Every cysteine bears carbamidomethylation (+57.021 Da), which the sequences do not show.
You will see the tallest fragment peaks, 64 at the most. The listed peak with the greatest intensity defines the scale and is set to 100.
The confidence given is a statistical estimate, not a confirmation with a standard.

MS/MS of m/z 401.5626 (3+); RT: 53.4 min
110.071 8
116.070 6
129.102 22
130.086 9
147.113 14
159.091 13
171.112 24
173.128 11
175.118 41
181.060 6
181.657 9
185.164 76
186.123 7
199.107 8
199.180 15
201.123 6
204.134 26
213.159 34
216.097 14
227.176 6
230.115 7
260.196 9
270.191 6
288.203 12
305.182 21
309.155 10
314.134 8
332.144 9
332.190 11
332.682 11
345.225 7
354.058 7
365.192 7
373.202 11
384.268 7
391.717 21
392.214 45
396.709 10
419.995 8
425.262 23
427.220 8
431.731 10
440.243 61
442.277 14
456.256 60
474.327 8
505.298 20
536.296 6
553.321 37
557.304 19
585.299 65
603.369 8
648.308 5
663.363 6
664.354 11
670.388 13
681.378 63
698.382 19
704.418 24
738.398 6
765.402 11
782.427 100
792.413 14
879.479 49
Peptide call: RIADELISTGK
Estimated probability: 0.99
Modified residues: none | Chemical formula: C51H91N15O18 | Theoretical neutral mass: 1201.6667 Da | Precursor error: -0.6 ppm | Explained intensity: 29% | Backbone bonds with an ion: 9 of 10 | Organism: Mycobacterium tuberculosis | Observed mass: 1201.666 Da | Order taken from the database: R1-I2
Fragment matches:
b_5	585.299
b_4	456.256
y_4	392.214
y_2	204.134
y_1-H2O	129.102
y_3	305.182
y_5	505.298
a_5	557.304
b_6	698.382
y_1	147.113
a_6	670.388
y_8^2	431.731
y_1-NH3	130.086
y_2-H2O	186.123
b_2	270.191
Probably co-isolated: VLIPTQQHIR, charge 3, m/z 402.24; its peaks: y_1 175.118, b_2 213.159, y_2 288.203, y_3 425.262, y_4 553.321, y_5 681.378, y_6 782.427, y_7 879.479

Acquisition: The sample under study is from Mycobacterium tuberculosis H37Rv. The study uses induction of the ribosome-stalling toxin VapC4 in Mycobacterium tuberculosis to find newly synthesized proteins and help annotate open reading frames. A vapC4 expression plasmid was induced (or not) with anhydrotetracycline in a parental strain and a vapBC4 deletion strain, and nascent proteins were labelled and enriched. enzyme=trypsin. The data come from Orbitrap Eclipse.